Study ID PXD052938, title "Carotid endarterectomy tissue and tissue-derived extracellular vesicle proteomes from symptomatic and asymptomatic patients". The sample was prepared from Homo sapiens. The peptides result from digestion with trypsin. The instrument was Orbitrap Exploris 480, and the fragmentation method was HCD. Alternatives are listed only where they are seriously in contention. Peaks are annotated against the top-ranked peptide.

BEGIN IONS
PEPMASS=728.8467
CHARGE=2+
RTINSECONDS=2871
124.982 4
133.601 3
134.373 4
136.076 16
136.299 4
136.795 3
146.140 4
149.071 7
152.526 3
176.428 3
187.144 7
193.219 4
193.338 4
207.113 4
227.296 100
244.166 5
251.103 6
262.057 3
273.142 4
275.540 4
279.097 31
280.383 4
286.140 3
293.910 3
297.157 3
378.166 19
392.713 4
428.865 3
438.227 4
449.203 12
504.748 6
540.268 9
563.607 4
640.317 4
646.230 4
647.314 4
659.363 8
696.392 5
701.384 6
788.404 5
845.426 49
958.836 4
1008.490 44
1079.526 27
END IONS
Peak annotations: y5 = 659.363 | y6 +E = 788.404 | y7 +G = 845.426 | y8 +Y = 1008.490 | y8^2 = 504.748 | y9 +A = 1079.526 | y9^2 = 540.268 | y11^2 +DV = 647.314 | b2 +YD = 279.097 | b3 +V = 378.166 | b4 +A = 449.203 | a2 = 251.103 | internal DVA = 286.140 | immonium Y = 136.076
Assignment: YDVAYGESHLFR (99%)
Modified residues: none | Calculated mass: 1455.6783 Da | Precursor mass error: +0.4 ppm | Observed mass: 1455.679 Da | Order not shown by the fragments: S8-R12